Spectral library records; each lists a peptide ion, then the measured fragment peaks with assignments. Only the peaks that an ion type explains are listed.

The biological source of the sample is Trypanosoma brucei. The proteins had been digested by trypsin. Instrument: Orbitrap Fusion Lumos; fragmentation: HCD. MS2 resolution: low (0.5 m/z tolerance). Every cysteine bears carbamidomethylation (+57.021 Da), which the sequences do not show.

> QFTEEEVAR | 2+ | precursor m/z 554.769
157.30, 40 "y1-H2O" | 158.25, 95 "y1-NH3" | 175.31, 388 "y1" | 246.33, 248 "y2" | 248.29, 307 "a2" |
258.25, 237 "b2-H2O" | 259.22, 267 "b2-NH3" | 276.25, 67 "b2" | 328.33, 53 "y3-NH3" | 345.34, 304 "y3" |
359.34, 73 "b3-H2O" | 360.25, 202 "b3-NH3" | 361.23, 38 "b3-NH3 isotope" | 456.40, 94 "y4-H2O" | 474.41, 455 "y4" |
475.40, 92 "y4 isotope" | 488.33, 45 "b4-H2O" | 489.31, 87 "b4-NH3" | 546.10, 528 "precursor-H2O^2" | 585.41, 119 "y5-H2O" |
603.40, 727 "y5" | 604.36, 191 "y5 isotope" | 617.38, 40 "b5-H2O" | 714.47, 203 "y6-H2O" | 732.46, 479 "y6" |
733.44, 165 "y6 isotope" | 746.39, 85 "b6-H2O" | 815.51, 57 "y7-H2O" | 833.49, 999 "y7" | 834.47, 458 "y7 isotope" |
845.42, 28 "b7-H2O" | 980.60, 150 "y8" | 981.58, 93 "y8 isotope"
Confidence in the match: very strong, 99%

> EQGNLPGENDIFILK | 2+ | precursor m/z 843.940
147.14, 158 "y1" | 230.12, 98 "a2" | 240.10, 398 "b2-H2O" | 258.08, 110 "b2" | 260.19, 124 "y2" |
297.17, 149 "b3-H2O" | 315.15, 152 "b3" | 355.26, 83 "y3-H2O" | 373.24, 97 "y3" | 411.21, 258 "b4-H2O" |
429.17, 100 "b4" | 496.28, 143 "y8^2" | 520.33, 164 "y4" | 524.33, 276 "b5-H2O" | 542.30, 118 "b5" |
573.47, 218 "y10^2" | 633.48, 155 "y5" | 825.47, 207 "b8" | 1048.57, 95 "y9" | 1145.68, 999 "y10" |
1146.66, 512 "y10 isotope" | 1429.76, 83 "y13"
Confidence in the match: very strong, 99%

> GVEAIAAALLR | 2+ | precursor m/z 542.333
129.10, 697 "a2" | 157.05, 533 "b2" | 175.09, 183 "y1" | 258.16, 26 "a3" | 268.15, 58 "b3-H2O" |
270.17, 22 "y2-H2O" | 271.20, 88 "y2-NH3" | 286.13, 321 "b3" | 288.25, 81 "y2" | 339.20, 38 "b4-H2O" |
357.20, 230 "b4" | 358.14, 46 "b4 isotope" | 384.28, 56 "y3-NH3" | 401.28, 91 "y3" | 402.23, 31 "y3 isotope" |
470.29, 29 "b5" | 472.41, 236 "y4" | 473.38, 52 "y4 isotope" | 597.42, 22 "y6-NH3" | 614.43, 999 "y6" |
615.37, 308 "y6 isotope" | 727.56, 478 "y7" | 728.49, 195 "y7 isotope" | 798.56, 388 "y8" | 799.55, 189 "y8 isotope" |
927.63, 275 "y9" | 928.62, 134 "y9 isotope"
Confidence in the match: very strong, 99%

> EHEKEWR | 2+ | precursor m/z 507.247
110.08, 341 "immonium H" | 175.14, 264 "y1" | 239.07, 125 "a2" | 249.10, 713 "b2-H2O" | 267.08, 461 "b2" |
344.24, 80 "y2-NH3" | 361.20, 794 "y2" | 362.17, 159 "y2 isotope" | 378.18, 203 "b3-H2O" | 379.22, 72 "b3-H2O isotope" |
396.23, 198 "b3" | 397.21, 48 "b3 isotope" | 442.90, 656 "y6^2" | 490.14, 573 "y3" | 498.42, 999 "precursor-H2O^2" |
601.34, 66 "y4-NH3" | 618.37, 706 "y4" | 619.38, 212 "y4 isotope" | 635.38, 98 "b5-H2O" | 729.44, 114 "y5-H2O" |
730.39, 125 "y5-NH3" | 747.44, 933 "y5" | 748.42, 465 "y5 isotope"
Confidence in the match: very strong, 99%

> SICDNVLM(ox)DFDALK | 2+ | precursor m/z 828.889
147.12, 259 "y1" | 173.18, 999 "a2" | 201.16, 214 "b2" | 242.20, 72 "y2-H2O" | 260.19, 123 "y2" |
331.24, 222 "y3" | 361.19, 102 "b3" | 446.35, 228 "y4" | 562.33, 71 "a5" | 572.33, 88 "b5-H2O" |
593.30, 248 "y5" | 672.32, 80 "b6-NH3" | 689.34, 97 "b6" | 691.39, 75 "y6-NH3" | 708.46, 252 "y6" |
855.45, 198 "y7" | 856.44, 128 "y7 isotope" | 968.57, 389 "y8" | 969.58, 219 "y8 isotope" | 1067.67, 68 "y9" |
1296.75, 74 "y11"
Confidence in the match: very strong, 99%

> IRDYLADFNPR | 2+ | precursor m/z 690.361
136.14, 148 "immonium Y" | 157.13, 69 "y1-H2O" | 175.14, 216 "y1" | 253.20, 292 "b2-NH3" | 255.19, 431 "y2-NH3" |
270.20, 149 "b2" | 272.21, 258 "y2" | 368.23, 158 "b3-NH3 or y3-H2O" | 385.27, 214 "b3" | 516.39, 76 "y4-NH3" |
531.38, 127 "b4-NH3" | 533.38, 999 "y4" | 534.32, 253 "y4 isotope" | 548.34, 66 "b4" | 644.34, 98 "b5-NH3" |
648.38, 119 "y5" | 661.38, 68 "b5" | 681.55, 166 "precursor-H2O^2" | 719.33, 196 "y6" | 720.41, 114 "y6 isotope" |
732.39, 65 "b6" | 832.48, 163 "y7" | 833.49, 68 "y7 isotope" | 847.50, 906 "b7" | 848.49, 311 "b7 isotope" |
994.60, 84 "b8" | 995.55, 257 "y8" | 996.53, 144 "y8 isotope" | 1080.63, 79 "a9" | 1108.61, 277 "b9" |
1109.60, 175 "b9 isotope" | 1110.59, 352 "y9" | 1111.62, 218 "y9 isotope" | 1249.67, 84 "y10-NH3" | 1250.66, 72 "y10-NH3 isotope"
Confidence in the match: very strong, 99%